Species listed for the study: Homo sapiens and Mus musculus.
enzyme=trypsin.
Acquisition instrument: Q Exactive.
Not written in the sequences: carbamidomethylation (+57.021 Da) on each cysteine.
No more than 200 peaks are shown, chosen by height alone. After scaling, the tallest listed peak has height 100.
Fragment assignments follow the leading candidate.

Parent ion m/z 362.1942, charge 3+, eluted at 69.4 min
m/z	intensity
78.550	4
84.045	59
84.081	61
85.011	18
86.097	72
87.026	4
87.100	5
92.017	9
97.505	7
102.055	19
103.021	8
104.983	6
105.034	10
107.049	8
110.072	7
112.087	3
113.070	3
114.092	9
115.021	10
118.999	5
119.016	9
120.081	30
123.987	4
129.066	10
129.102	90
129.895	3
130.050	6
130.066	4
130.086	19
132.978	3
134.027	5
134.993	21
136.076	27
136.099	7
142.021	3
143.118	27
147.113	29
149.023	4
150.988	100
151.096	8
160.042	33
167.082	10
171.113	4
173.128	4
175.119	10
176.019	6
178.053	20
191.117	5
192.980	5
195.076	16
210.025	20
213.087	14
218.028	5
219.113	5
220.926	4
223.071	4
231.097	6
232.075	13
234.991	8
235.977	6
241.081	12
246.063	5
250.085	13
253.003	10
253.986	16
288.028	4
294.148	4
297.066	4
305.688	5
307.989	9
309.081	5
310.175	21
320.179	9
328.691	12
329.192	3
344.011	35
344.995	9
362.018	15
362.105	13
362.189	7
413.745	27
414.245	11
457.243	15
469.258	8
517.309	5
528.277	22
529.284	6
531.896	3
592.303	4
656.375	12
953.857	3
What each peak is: 147.113 y1 +K, 310.175 y2 +Y, 457.243 y3 +F, 528.277 y4 +A, 656.375 y5 +K, 328.691 y5 2+, 413.745 y7 2+ +GL, 129.102 y1-H2O, 130.086 y1-NH3, 320.179 y5-NH3 2+, 469.258 y8-H2O 2+, 241.081 b2-H2O, 102.055 a1, 231.097 a2, 84.045 imm. E-H2O, 84.081 imm. K-NH3, 86.097 imm. L/I, 120.081 imm. F, 136.076 imm. Y, 87.100 imm. L/I 13C, 329.192 y5 2+ 13C, 414.245 y7 2+ 13C, 529.284 y4 13C
Peptide candidates:
* EEGLKAFYK | 0.99
Molecular formula: C51H77N11O15 | Calculated monoisotopic mass: 1083.5601 Da | Backbone bonds with an ion: 6 of 8 | Protein: Solute carrier family 25 member 3 (SLC25A3, Q00325) | Protein's organism: Homo sapiens | Observed mass: 1083.561 Da